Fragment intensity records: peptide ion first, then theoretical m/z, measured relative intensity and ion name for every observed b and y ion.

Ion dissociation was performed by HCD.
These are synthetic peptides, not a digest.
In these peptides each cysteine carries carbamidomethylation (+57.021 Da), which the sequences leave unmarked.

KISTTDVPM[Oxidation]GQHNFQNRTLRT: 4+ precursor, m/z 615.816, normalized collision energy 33
120.066 (5) y1
216.138 (1) y5(3+)
242.186 (19) b2
276.167 (2) y2
323.674 (1) b6(2+)
329.218 (5) b3
373.208 (1) b7(2+)
380.725 (1) y6(2+)
389.251 (1) y3
421.735 (2) b8(2+)
429.562 (8) y10(3+)
444.754 (2) y7(2+)
472.248 (1) y11(3+)
490.298 (2) y4
491.255 (5) y12(3+)
518.288 (6) y8(2+)
531.314 (2) b5
540.267 (6) y13(3+)
567.607 (5) b15(3+)
572.618 (100) y14(3+)
575.310 (13) y9(2+)
605.641 (11) y15(3+)
643.839 (25) y10(2+)
643.983 (2) y16(3+)
646.341 (23) b6
677.666 (3) y17(3+)
707.869 (5) y11(2+)
711.348 (3) y18(3+)
736.379 (34) y12(2+)
740.359 (7) y19(3+)
745.409 (17) b7
778.054 (1) y20(3+)
809.897 (9) y13(2+)
850.907 (4) b15(2+)
858.423 (70) y14(2+)
907.958 (7) y15(2+)
965.471 (6) y16(2+)
1015.995 (7) y17(2+)
1066.519 (2) y18(2+)
1110.035 (2) y19(2+)

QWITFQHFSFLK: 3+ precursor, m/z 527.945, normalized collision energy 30
147.113 (34) y1
260.197 (11) y2
315.145 (6) b2
389.716 (16) y6(2+)
407.265 (5) y3
428.229 (1) b3
453.745 (7) y7(2+)
494.297 (16) y4
527.279 (36) y8(2+)
577.803 (100) y9(2+)
634.345 (36) y10(2+)
641.366 (33) y5
718.362 (2) b11(2+)
727.385 (2) y11(2+)
778.425 (41) y6
906.483 (15) y7
1053.552 (10) y8
1154.599 (6) y9

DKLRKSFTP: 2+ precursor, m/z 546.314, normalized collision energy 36
116.071 (100) y1
217.118 (11) y2
244.129 (4) b2
438.259 (4) b7(2+)
488.782 (30) b8(2+)
579.314 (2) y5
728.441 (2) b6
735.415 (2) y6
848.499 (9) y7
875.510 (6) b7
976.557 (6) b8

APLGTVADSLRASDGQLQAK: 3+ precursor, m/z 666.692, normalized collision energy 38
147.113 (100) y1
169.097 (94) b2
218.150 (58) y2
282.181 (10) b3
339.203 (14) b4
346.208 (23) y3
440.250 (4) b5
459.293 (18) y4
539.319 (3) b6
637.347 (22) y12(2+)
644.373 (23) y6
677.852 (4) b14(2+)
694.860 (5) y13(2+)
706.362 (4) b15(2+)
730.379 (26) y14(2+)
759.400 (4) y7
779.913 (15) y15(2+)
830.437 (11) y16(2+)
846.432 (7) y8
858.947 (57) y17(2+)
915.489 (31) y18(2+)
917.469 (5) y9
1273.686 (5) y12
1388.713 (5) y13
1459.750 (8) y14

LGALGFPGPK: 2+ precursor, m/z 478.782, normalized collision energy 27
147.113 (2) y1
171.113 (44) b2
242.150 (58) b3
244.166 (2) y2
301.187 (2) y3
355.234 (5) b4
358.211 (6) y7(2+)
393.729 (4) y8(2+)
398.240 (28) y4
412.255 (1) b5
545.308 (9) y5
602.330 (100) y6
715.414 (44) y7
786.451 (35) y8
843.472 (64) y9

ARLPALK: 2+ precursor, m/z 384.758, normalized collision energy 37
147.113 (45) y1
219.645 (3) b4(2+)
228.146 (36) b2
260.197 (8) y2
331.234 (1) y3
341.230 (58) b3
428.287 (4) y4
438.282 (7) b4
509.319 (100) b5
541.371 (1) y5
622.404 (8) b6

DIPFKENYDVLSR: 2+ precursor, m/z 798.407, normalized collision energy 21
175.119 (1) y1
229.118 (1) b2
262.151 (1) y2
326.171 (1) b3
375.235 (1) y3
473.239 (1) b4
474.303 (4) y4
562.291 (3) y9(2+)
589.330 (1) y5
635.825 (1) y10(2+)
684.351 (100) y11(2+)
730.377 (2) b6
740.893 (21) y12(2+)
752.394 (1) y6
844.420 (1) b7
866.437 (3) y7
995.479 (7) y8
1122.510 (2) b9
1123.574 (3) y9
1270.643 (1) y10
1367.695 (3) y11

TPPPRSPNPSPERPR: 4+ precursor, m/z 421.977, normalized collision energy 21
199.108 (6) b2
214.640 (1) y3(2+)
296.160 (1) b3
327.688 (1) y5(2+)
419.730 (1) y7(2+)
431.565 (1) y11(3+)
463.916 (6) y12(3+)
496.267 (100) y13(3+)
525.278 (1) y9(2+)
528.618 (6) y14(3+)
568.794 (1) y10(2+)
654.368 (1) y5

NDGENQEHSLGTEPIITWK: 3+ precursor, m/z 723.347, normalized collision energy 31
147.113 (27) y1
230.077 (78) b2
287.099 (15) b3
333.192 (53) y2
379.234 (40) y6(2+)
416.141 (8) b4
434.240 (86) y3
462.676 (1) b8(2+)
506.192 (2) b9(2+)
530.184 (2) b5
547.324 (48) y4
658.243 (1) b6
660.408 (10) y5
691.377 (13) y12(2+)
754.816 (1) b14(2+)
755.899 (3) y13(2+)
757.461 (100) y6
819.928 (2) y14(2+)
876.949 (18) y15(2+)
886.503 (11) y7
941.471 (6) y16(2+)
969.981 (35) y17(2+)
987.551 (10) y8
1011.376 (3) b9
1027.495 (11) y18(2+)
1044.572 (36) y9
1124.460 (3) b10
1157.656 (11) y10
1181.482 (2) b11
1244.688 (16) y11
1381.747 (7) y12
1411.572 (1) b13
1510.790 (2) y13

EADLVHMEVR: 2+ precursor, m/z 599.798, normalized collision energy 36
175.119 (29) y1
201.087 (5) b2
274.187 (42) y2
316.114 (41) b3
336.168 (40) y5(2+)
385.703 (7) y6(2+)
403.230 (11) y3
429.198 (5) b4
534.270 (41) y4
535.277 (7) y9(2+)
665.325 (4) b6
671.329 (100) y5
770.398 (40) y6
883.482 (10) y7
998.509 (18) y8

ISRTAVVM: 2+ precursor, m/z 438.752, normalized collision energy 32
150.058 (46) y1
201.123 (1) b2
249.127 (13) y2
265.158 (1) b5(2+)
314.692 (1) b6(2+)
357.224 (4) b3
458.272 (1) b4
529.309 (20) b5
628.378 (100) b6
676.381 (1) y6
727.446 (33) b7
763.413 (4) y7

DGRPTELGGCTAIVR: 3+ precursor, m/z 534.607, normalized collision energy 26
175.119 (17) y1
274.187 (14) y2
280.182 (9) y5(2+)
328.654 (9) b6(2+)
329.157 (13) b3
360.197 (23) y6(2+)
385.196 (13) b7(2+)
387.271 (37) y3
413.706 (13) b8(2+)
442.217 (22) b9(2+)
458.309 (54) y4
522.232 (13) b10(2+)
527.257 (12) b5
559.356 (90) y5
656.300 (100) b6
714.351 (6) b14(2+)
715.383 (13) y13(2+)
719.387 (43) y6
769.384 (44) b7
776.408 (31) y7
826.405 (35) b8
833.430 (68) y8
883.427 (42) b9
1043.458 (7) b10